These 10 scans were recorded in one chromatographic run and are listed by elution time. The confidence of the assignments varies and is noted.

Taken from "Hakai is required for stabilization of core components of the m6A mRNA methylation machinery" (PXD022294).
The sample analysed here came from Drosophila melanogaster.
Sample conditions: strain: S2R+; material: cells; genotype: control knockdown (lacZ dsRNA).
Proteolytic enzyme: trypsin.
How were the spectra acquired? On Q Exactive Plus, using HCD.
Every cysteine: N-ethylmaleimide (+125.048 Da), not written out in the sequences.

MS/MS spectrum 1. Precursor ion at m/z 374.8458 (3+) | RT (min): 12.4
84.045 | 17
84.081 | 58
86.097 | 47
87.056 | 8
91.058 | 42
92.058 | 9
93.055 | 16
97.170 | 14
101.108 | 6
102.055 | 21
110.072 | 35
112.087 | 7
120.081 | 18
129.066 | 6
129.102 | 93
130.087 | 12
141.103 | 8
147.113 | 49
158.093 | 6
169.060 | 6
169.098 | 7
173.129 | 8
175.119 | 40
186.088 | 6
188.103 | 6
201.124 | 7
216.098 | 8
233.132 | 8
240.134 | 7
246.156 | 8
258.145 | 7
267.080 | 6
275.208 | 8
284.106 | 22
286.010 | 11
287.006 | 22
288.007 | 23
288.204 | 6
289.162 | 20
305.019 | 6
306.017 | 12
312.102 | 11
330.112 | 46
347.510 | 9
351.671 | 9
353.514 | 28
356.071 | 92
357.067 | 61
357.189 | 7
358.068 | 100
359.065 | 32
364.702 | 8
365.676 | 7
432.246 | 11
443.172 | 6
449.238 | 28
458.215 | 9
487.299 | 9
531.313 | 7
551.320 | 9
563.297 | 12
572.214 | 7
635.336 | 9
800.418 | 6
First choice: HM[Oxidation]TGEFEKK
Estimated probability: 70%
Assigned peaks: {"84.05": "imm. E-H2O", "84.08": "imm. K-NH3", "101.11": "imm. K", "102.06": "imm. E", "110.07": "imm. H", "120.08": "imm. F", "129.10": "y1-H2O", "130.09": "y1-NH3", "147.11": "y1", "275.21": "y2", "353.51": "precursor-CH4SO(3+)", "443.17": "b4", "551.32": "y4", "572.21": "b5"}

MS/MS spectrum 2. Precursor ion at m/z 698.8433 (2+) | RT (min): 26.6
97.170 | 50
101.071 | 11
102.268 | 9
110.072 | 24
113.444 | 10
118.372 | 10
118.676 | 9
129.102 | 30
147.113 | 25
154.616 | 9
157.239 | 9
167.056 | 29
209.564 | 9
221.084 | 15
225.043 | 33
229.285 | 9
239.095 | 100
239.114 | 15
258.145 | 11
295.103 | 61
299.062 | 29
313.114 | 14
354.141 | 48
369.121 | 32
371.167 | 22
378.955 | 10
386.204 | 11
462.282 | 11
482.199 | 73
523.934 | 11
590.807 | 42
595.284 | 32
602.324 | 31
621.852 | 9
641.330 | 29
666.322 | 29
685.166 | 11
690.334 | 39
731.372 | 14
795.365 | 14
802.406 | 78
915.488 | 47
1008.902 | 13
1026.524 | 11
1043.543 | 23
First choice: DTHQIAEAQQQK
Estimated probability: 99%
Molecular formula: C57H93N19O22
Assigned peaks: {"101.07": "imm. Q", "110.07": "imm. H", "129.10": "y1-H2O", "147.11": "y1", "239.11": "internal TH", "258.15": "y2-NH3", "354.14": "b3", "386.20": "y3-NH3", "482.20": "b4", "590.81": "y10(2+)", "595.28": "b5", "602.32": "y5", "641.33": "y11(2+)", "666.32": "b6", "690.33": "precursor-NH3(2+)", "731.37": "y6", "795.37": "b7", "802.41": "y7", "915.49": "y8", "1026.52": "y9-NH3", "1043.54": "y9"}

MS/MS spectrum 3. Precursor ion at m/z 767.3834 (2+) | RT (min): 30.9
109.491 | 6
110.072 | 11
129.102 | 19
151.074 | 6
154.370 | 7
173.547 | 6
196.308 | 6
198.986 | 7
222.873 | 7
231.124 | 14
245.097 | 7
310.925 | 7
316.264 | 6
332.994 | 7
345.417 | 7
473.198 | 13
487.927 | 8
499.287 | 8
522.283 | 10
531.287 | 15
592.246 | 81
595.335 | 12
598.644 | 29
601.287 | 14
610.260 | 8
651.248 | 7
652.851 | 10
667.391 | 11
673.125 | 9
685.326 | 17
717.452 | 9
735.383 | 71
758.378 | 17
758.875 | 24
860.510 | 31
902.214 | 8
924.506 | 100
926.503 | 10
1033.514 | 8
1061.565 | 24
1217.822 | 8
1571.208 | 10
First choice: NDDKHPLIAAM[Oxidation]HR
Estimated probability: 90%
Molecular formula: C64H104N22O20S
Assigned peaks: {"110.07": "imm. H", "473.20": "b4", "499.29": "y9-CH4SO(2+)", "531.29": "y9(2+)", "592.25": "b5-H2O", "595.34": "y10(2+)", "601.29": "y5", "610.26": "b5", "652.85": "y11(2+)", "735.38": "precursor-CH4SO(2+)", "758.38": "precursor-H2O(2+)", "758.88": "precursor-NH3(2+)", "860.51": "y8-CH4SO", "924.51": "y8", "1061.57": "y9"}

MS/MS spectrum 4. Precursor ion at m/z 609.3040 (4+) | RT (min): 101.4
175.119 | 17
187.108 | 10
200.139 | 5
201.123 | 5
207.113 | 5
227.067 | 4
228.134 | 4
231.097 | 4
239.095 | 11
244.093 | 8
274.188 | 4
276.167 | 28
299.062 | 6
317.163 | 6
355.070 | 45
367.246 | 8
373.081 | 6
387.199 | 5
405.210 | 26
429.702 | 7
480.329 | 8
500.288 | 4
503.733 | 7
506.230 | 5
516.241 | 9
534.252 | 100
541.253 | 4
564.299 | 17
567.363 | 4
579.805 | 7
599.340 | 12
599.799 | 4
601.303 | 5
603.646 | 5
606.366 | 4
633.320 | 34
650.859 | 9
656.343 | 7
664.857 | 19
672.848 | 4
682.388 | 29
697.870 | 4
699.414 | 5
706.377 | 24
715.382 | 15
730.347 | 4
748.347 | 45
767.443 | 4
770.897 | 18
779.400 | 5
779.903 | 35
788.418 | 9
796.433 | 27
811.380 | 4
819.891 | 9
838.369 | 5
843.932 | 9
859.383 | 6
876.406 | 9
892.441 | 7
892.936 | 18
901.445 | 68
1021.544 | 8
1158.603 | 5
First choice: RPILSDNPAGHGLTEQDVEETR
Estimated probability: 99%
Molecular formula: C101H164N32O38
Assigned peaks: {"175.12": "y1", "201.12": "internal LS", "231.10": "internal TE", "244.09": "internal QD", "276.17": "y2", "317.16": "y5(2+)", "367.25": "b3", "387.20": "y3-H2O", "405.21": "y3", "429.70": "y7-H2O(2+)", "480.33": "b4", "516.24": "y4-H2O", "534.25": "y4", "567.36": "b5", "579.81": "b11(2+)", "599.80": "b12-NH3(2+)", "601.30": "b17(3+)", "633.32": "y5", "656.34": "b13-NH3(2+)", "664.86": "b13(2+)", "682.39": "b6", "706.38": "b14-H2O(2+)", "715.38": "b14(2+)", "748.35": "y6", "770.90": "b15-H2O(2+)", "779.40": "b7-NH3", "779.90": "b15(2+)", "796.43": "b7", "811.38": "y15-NH3(2+)", "819.89": "y15(2+)", "843.93": "b16(2+)", "859.38": "y7-NH3", "876.41": "y7", "892.44": "b17-H2O(2+)", "892.94": "b17-NH3(2+)", "901.45": "b17(2+)", "1021.54": "b10", "1158.60": "b11"}

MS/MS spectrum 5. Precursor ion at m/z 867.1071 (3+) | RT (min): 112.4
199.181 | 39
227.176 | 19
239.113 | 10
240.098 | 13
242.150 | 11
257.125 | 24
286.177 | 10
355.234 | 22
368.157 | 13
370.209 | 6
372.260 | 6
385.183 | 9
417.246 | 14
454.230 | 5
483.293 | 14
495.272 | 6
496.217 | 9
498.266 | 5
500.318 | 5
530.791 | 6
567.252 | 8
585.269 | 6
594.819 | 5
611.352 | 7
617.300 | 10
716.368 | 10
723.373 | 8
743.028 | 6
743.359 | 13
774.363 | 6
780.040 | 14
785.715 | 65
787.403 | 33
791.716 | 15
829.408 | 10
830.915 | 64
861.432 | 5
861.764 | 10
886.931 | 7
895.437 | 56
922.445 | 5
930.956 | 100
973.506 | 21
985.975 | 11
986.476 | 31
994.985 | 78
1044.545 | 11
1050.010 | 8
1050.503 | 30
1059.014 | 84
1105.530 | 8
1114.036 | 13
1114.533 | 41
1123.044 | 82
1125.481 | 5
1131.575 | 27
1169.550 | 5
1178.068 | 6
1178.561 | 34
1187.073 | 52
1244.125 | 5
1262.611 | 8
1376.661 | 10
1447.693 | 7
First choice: LLQQQQAESQEQQASTLRDLER
Estimated probability: 99%
Molecular formula: C106H179N35O41
Assigned peaks: {"199.18": "a2", "227.18": "b2", "242.15": "internal LQ", "257.13": "internal QQ", "355.23": "b3", "370.21": "internal LQQ", "385.18": "internal QQQ", "417.25": "y3", "483.29": "b4", "495.27": "y8(2+)", "498.27": "internal LQQQ", "530.79": "y9(2+)", "594.82": "y10(2+)", "611.35": "b5", "723.37": "y12(2+)", "787.40": "y13(2+)", "791.72": "y20(3+)", "829.41": "y21(3+)", "830.92": "y14(2+)", "861.43": "precursor-NH3(3+)", "861.76": "precursor-NH3(3+) isotope", "886.93": "y15-NH3(2+)", "895.44": "y15(2+)", "930.96": "y16(2+)", "985.98": "y17-H2O(2+)", "986.48": "y17-NH3(2+)", "994.99": "y17(2+)", "1050.01": "y18-H2O(2+)", "1050.50": "y18-NH3(2+)", "1059.01": "y18(2+)", "1114.04": "y19-H2O(2+)", "1114.53": "y19-NH3(2+)", "1123.04": "y19(2+)", "1178.07": "y20-H2O(2+)", "1178.56": "y20-NH3(2+)", "1187.07": "y20(2+)"}

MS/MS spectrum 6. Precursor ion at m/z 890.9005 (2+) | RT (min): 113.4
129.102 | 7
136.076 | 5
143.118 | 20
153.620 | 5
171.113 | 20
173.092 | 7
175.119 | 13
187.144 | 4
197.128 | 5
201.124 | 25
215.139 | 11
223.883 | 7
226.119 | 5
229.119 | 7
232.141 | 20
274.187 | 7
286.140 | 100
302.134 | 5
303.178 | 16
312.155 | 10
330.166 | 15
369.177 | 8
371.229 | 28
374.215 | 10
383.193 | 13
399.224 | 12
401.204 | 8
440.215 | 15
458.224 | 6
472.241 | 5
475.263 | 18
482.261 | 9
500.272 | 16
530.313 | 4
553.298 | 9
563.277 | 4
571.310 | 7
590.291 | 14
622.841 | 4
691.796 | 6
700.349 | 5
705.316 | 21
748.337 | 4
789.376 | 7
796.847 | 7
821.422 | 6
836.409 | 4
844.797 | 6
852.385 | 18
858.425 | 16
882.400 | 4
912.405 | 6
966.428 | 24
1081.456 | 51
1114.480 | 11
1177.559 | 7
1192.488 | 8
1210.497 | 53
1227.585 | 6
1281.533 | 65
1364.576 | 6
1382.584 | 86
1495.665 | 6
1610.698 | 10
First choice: AVDITAEDNFDDTAAGR
Estimated probability: 99%
Molecular formula: C73H113N21O31
Assigned peaks: {"143.12": "a2", "171.11": "b2", "173.09": "internal TA", "175.12": "y1", "187.14": "internal IT-CO", "197.13": "internal IT-H2O", "201.12": "internal DI-CO", "215.14": "internal IT", "229.12": "internal DI", "232.14": "y2", "286.14": "b3", "302.13": "internal TAE", "303.18": "y3", "312.16": "internal DIT-H2O", "330.17": "internal DIT", "371.23": "a4", "374.22": "y4", "399.22": "b4", "401.20": "internal DITA", "475.26": "y5", "482.26": "b5-H2O", "500.27": "b5", "553.30": "b6-H2O", "571.31": "b6", "590.29": "y6", "691.80": "y13(2+)", "700.35": "b7", "705.32": "y7", "748.34": "y14(2+)", "796.85": "y15-H2O(2+)", "852.39": "y8", "966.43": "y9", "1081.46": "y10", "1192.49": "y11-H2O", "1210.50": "y11", "1281.53": "y12", "1364.58": "y13-H2O", "1382.58": "y13", "1495.67": "y14", "1610.70": "y15"}

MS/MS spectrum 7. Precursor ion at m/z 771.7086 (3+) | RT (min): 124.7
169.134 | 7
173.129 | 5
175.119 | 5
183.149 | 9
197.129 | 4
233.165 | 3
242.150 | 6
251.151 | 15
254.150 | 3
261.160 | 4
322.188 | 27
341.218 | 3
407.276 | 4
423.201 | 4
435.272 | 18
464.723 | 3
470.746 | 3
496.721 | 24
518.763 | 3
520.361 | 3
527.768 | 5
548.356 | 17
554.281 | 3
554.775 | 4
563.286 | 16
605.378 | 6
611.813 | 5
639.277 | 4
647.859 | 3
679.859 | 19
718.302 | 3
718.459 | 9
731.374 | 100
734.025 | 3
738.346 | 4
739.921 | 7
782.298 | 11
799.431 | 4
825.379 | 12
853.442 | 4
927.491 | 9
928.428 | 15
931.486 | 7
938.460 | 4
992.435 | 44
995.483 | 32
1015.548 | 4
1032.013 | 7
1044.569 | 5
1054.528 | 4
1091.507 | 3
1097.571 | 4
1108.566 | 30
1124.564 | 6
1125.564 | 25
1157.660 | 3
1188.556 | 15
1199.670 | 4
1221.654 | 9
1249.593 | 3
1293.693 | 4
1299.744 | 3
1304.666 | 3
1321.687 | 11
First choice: SLNGRDPLSNAPVPISDEEM[Oxidation]R
Estimated probability: 90%
Molecular formula: C95H157N29O36S
Assigned peaks: {"173.13": "a2", "175.12": "y1", "464.72": "y8-CH4SO(2+)", "470.75": "b9(2+)", "496.72": "y8(2+)", "518.76": "b10-H2O(2+)", "527.77": "b10(2+)", "554.28": "b11-H2O(2+)", "554.78": "b11-NH3(2+)", "563.29": "b11(2+)", "611.81": "b12(2+)", "718.30": "y6-CH4SO", "782.30": "y6", "992.44": "y8", "1054.53": "b10", "1091.51": "y9", "1097.57": "a11", "1124.56": "y10-CH4SO", "1125.56": "b11", "1188.56": "y10", "1293.69": "a13", "1304.67": "b13-NH3", "1321.69": "b13"}
Apparently also in the isolation window: IAHLLGLSVTDM[Oxidation]TR, 2+, precursor 771.92. Ions: b3 322.19, y3 423.20, b4 435.27, b5 548.36, b6 605.38, y5 639.28, b7 718.46, y6 738.35, y7 825.38, y8 938.46, y9 995.48, y10 1108.57, y11 1221.65

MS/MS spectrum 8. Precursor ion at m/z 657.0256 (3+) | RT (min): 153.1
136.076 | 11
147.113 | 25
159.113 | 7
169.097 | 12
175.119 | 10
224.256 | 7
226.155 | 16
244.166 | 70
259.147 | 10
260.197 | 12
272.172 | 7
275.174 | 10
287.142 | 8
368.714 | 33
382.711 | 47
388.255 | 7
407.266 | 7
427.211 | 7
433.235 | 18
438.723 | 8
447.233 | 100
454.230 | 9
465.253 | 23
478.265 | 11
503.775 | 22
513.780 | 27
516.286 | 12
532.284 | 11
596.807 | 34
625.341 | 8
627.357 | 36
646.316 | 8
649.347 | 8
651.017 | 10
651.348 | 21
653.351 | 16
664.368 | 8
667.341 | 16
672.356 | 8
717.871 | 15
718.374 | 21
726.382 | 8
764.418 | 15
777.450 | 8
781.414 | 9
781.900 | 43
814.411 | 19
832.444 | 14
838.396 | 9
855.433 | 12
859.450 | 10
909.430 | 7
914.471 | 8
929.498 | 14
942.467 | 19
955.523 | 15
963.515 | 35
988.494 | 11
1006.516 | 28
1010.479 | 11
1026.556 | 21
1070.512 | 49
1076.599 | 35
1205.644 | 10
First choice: RLTQQHELGEIEQFLK
Estimated probability: 90%
Molecular formula: C87H141N25O27
Assigned peaks: {"147.11": "y1", "260.20": "y2", "382.71": "b6(2+)", "407.27": "y3", "438.72": "b7-NH3(2+)", "447.23": "b7(2+)", "503.78": "b8(2+)", "532.28": "b9(2+)", "596.81": "b10(2+)", "627.36": "b5", "651.02": "precursor-H2O(3+)", "651.35": "precursor-NH3(3+)", "653.35": "b11(2+)", "664.37": "y5", "717.87": "b12(2+)", "718.37": "b12(2+) isotope", "764.42": "b6", "777.45": "y6", "781.90": "b13(2+)", "855.43": "b14(2+)", "963.52": "y8", "1076.60": "y9", "1205.64": "y10"}
Apparently also in the isolation window: VPENINFPAEEENVLQK, 3+, precursor 657.33. Ions: y3 388.26, b6 667.34, b7 814.41, y7 859.45, y8 988.49

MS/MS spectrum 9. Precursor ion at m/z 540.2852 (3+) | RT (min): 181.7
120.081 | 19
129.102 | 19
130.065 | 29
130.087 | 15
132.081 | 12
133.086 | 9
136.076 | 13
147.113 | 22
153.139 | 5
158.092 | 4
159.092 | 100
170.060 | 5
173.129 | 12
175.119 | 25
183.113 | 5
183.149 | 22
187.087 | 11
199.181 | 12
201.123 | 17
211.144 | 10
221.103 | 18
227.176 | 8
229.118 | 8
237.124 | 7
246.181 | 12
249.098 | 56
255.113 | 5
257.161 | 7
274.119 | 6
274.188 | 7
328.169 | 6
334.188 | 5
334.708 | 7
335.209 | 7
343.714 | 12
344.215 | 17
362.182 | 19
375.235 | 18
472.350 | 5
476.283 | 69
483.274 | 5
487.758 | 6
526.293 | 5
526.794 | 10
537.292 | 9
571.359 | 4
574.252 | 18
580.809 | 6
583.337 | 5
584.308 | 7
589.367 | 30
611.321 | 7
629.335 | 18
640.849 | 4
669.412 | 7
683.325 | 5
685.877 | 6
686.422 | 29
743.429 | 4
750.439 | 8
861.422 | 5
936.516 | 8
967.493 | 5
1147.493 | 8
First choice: [Gln->pyro-Glu]-QHLPSHWYDLIVK
Estimated probability: 99%
Molecular formula: C78H111N19O19
Assigned peaks: {"129.10": "y1-H2O", "130.09": "y1-NH3", "136.08": "imm. Y", "147.11": "y1", "159.09": "imm. W", "221.10": "a2", "246.18": "y2", "249.10": "b2", "334.19": "a3", "362.18": "b3", "472.35": "y4", "537.29": "y8(2+)", "574.25": "b9(2+)", "580.81": "y9(2+)", "629.34": "y10(2+)", "683.33": "b6", "685.88": "y11(2+)", "750.44": "y6", "936.52": "y7", "1147.49": "b9"}

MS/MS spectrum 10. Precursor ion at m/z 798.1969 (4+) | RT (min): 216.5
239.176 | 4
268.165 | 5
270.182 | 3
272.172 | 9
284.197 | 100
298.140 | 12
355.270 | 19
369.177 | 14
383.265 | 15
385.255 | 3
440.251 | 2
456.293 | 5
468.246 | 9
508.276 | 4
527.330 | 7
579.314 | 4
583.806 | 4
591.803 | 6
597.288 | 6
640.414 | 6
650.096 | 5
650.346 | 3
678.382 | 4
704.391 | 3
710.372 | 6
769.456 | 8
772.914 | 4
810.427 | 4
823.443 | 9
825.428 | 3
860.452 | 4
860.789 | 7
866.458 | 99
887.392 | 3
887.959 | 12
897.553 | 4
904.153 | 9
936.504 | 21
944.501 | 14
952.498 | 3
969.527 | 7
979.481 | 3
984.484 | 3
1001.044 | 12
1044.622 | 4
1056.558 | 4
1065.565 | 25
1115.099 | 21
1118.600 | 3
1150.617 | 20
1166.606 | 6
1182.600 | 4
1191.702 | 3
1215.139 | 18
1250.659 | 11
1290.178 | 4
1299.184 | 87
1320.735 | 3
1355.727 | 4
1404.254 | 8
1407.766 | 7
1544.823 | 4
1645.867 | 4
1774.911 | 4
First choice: VIAVPLPAEAVELLETHSEFFKELAAIPR
Estimated probability: 99%
Molecular formula: C149H237N35O42
Assigned peaks: {"268.17": "internal AVP", "272.17": "y2", "284.20": "b3", "298.14": "internal PAE", "355.27": "a4", "369.18": "internal PAEA", "383.27": "b4", "385.26": "y3", "456.29": "y4", "468.25": "internal PAEAV", "508.28": "internal PLPAE", "527.33": "y5", "579.31": "internal PLPAEA", "597.29": "internal PAEAVE", "640.41": "y6", "704.39": "y12(2+)", "769.46": "y7", "772.91": "y13(2+)", "810.43": "y21(3+)", "823.44": "y14(2+)", "866.46": "y23(3+)", "887.96": "y15(2+)", "897.55": "y8", "904.15": "y24(3+)", "936.50": "y25(3+)", "944.50": "y16(2+)", "969.53": "y26(3+)", "1001.04": "y17(2+)", "1044.62": "y9", "1056.56": "y18-H2O(2+)", "1065.57": "y18(2+)", "1115.10": "y19(2+)", "1150.62": "y20(2+)", "1215.14": "y21(2+)", "1250.66": "y22(2+)", "1290.18": "y23-H2O(2+)", "1299.18": "y23(2+)", "1320.74": "y11", "1355.73": "y24(2+)", "1404.25": "y25(2+)", "1407.77": "y12", "1544.82": "y13", "1645.87": "y14", "1774.91": "y15"}